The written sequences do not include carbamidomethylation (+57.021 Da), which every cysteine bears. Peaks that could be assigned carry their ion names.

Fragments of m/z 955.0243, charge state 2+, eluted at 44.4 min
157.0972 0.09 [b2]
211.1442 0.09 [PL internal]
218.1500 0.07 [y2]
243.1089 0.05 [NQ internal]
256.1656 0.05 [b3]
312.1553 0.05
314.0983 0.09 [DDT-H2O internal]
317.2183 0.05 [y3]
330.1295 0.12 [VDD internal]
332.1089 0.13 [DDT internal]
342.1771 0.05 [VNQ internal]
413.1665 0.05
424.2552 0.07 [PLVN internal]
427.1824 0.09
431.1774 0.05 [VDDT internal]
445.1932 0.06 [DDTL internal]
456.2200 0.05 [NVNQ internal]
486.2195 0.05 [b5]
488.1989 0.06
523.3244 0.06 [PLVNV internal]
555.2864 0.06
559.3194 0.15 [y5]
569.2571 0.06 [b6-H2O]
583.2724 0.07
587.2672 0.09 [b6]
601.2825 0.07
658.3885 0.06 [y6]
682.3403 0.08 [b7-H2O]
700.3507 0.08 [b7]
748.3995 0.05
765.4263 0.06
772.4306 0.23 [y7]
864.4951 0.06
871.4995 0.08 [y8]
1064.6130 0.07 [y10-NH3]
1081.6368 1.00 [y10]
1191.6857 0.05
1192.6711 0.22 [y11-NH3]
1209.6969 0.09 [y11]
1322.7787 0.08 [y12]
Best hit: GVVDDTLQPLVNVNQVAK
Chance of being right: 99%
Modifications: none; Elemental formula: C83H141N23O28; Calculated monoisotopic mass: 1908.0316 Da; Mass error: +1.3 ppm; Bond coverage: 12 of 17; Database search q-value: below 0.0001; From protein: N-acetyl-gamma-glutamyl-phosphate reductase (argC, B6EMN6); Location: 54-71; Stretches of unproven order: G1-V2, P9-L10, N14-Q15, A17-K18

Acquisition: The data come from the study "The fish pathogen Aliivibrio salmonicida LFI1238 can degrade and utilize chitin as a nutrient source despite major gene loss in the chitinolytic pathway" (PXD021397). Species sampled: Aliivibrio salmonicida LFI1238. Recorded for this sample: strain: LFI1238; medium: minimal medium with 1% beta-chitin as sole carbon source; time: mid-exponential phase. The digestion used trypsin. Peptides were fragmented with HCD and the spectra were recorded on Q Exactive.